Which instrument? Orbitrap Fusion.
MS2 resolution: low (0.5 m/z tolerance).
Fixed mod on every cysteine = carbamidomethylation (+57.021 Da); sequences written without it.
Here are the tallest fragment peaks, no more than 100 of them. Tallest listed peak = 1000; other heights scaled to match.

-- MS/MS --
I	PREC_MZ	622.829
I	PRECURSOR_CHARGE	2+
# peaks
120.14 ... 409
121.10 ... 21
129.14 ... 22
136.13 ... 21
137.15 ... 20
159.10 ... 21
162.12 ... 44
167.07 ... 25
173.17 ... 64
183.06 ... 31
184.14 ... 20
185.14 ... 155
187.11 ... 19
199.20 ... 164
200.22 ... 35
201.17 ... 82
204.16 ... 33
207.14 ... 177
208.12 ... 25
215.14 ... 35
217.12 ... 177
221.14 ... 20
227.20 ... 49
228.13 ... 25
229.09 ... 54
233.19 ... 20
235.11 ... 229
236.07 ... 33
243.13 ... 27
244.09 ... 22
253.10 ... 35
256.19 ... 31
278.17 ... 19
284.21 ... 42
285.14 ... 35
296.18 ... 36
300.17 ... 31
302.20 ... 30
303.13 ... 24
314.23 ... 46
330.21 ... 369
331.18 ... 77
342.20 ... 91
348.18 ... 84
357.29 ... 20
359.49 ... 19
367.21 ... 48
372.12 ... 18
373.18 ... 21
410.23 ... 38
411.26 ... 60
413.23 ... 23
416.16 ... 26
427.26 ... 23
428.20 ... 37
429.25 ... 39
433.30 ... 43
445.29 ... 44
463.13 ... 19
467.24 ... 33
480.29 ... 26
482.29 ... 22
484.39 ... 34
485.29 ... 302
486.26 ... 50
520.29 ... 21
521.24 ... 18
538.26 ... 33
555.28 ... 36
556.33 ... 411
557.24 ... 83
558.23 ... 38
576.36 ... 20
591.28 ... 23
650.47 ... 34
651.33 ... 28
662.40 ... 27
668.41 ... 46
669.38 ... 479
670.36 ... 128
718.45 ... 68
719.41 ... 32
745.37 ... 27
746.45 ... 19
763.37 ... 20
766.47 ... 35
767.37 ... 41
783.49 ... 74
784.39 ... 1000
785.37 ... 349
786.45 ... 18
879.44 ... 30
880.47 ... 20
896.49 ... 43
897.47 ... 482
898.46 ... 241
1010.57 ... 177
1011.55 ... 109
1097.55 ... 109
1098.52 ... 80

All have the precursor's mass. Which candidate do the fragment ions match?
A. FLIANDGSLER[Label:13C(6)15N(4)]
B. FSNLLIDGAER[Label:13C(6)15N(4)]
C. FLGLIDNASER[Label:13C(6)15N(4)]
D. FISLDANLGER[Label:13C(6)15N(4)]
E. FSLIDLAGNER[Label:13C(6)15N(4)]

E - FSLIDLAGNER[Label:13C(6)15N(4)].

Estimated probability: 99%
Explained peaks: [(185.14, "y1+"), (207.14, "a2+"), (217.12, "b2-H2O+"), (235.11, "b2+"), (296.18, "y2-H2O+"), (314.23, "y2+"), (330.21, "b3-H2O+"), (348.18, "b3+"), (410.23, "y3-H2O+"), (411.26, "y3-NH3+"), (428.20, "y3+"), (433.30, "a4+"), (467.24, "y4-H2O+"), (485.29, "y4+"), (486.26, "y4+ 13C"), (538.26, "y5-H2O+"), (556.33, "y5+"), (557.24, "y5+ 13C"), (576.36, "b5+"), (669.38, "y6+"), (670.36, "y6+ 13C"), (766.47, "y7-H2O+"), (767.37, "y7-NH3+"), (784.39, "y7+"), (785.37, "y7+ 13C"), (879.44, "y8-H2O+"), (897.47, "y8+"), (898.46, "y8+ 13C"), (1010.57, "y9+"), (1011.55, "y9+ 13C"), (1097.55, "y10+"), (1098.52, "y10+ 13C")]